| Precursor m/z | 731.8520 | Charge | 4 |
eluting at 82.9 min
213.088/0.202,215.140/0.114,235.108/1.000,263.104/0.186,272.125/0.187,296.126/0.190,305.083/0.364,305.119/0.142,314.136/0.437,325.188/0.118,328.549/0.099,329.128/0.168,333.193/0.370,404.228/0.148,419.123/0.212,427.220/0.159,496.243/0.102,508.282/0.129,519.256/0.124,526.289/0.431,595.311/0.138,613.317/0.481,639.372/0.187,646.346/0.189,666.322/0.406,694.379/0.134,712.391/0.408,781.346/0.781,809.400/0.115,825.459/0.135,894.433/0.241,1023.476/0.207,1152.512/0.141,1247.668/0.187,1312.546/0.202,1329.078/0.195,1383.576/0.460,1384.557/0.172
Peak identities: 333.193: y2 +WK | 404.228: y3 +A | 519.256: y4 +D | 666.322: y5 +F | 781.346: y6 +D | 894.433: y7 +I | 1023.476: y8 +E | 1152.512: y9 +E | 1312.546: y10 +C[+57.0215] | 1383.576: y11 +A | 613.317: b6 | 712.391: b7 +V | 825.459: b8 +I | 595.311: b6-H2O | 694.379: b7-H2O | 213.088: internal-PD | 215.140: internal-TL | 235.108: internal-DF-CO | 263.104: internal-DF | 272.125: internal-VDG | 296.126: internal-PDT-H2O | 314.136: internal-PDT | 419.123: internal-C[+57.0215]EE | 427.220: internal-PDTL | 526.289: internal-PDTLV | 639.372: internal-PDTLVI
Putative peptide: VSPDTLVIVDGVC[+57.0215]SVAC[+57.0215]EEIDFDAWK, confident, 99%
Formula: C128H198N30O44S2
Calculated monoisotopic mass: 2923.3620 Da
Cleavages seen: 13 of 25
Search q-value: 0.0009
Protein: alanine--glyoxylate transaminase (SMACR_02504, A0A8S8ZFM6)
Position in protein: 225-250
Taxon: Sordaria macrospora
Stretches of unproven order: V1-L6, V9-V15, W25-K26

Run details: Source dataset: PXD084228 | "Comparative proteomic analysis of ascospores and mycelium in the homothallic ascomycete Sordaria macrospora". The analysed material came from Sordaria macrospora. enzyme=trypsin. Mass spectrometer: Q Exactive HF. Fragmentation method: HCD.